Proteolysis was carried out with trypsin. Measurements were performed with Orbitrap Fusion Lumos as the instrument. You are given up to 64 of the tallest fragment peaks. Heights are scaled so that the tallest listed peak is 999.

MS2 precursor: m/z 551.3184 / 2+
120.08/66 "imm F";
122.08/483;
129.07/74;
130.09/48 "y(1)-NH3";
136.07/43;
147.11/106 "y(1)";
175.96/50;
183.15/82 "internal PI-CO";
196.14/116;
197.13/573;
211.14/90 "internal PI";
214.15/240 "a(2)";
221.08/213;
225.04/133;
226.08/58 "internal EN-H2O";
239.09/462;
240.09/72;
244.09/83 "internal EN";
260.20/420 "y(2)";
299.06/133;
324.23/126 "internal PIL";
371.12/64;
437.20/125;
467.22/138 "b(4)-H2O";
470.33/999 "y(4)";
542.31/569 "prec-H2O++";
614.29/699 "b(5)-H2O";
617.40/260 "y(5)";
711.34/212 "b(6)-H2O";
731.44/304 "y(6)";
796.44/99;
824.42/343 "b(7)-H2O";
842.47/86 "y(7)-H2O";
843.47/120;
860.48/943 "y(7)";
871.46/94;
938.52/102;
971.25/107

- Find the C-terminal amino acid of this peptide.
  K (lysine).

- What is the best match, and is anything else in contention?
  QIENFPILK (0.99)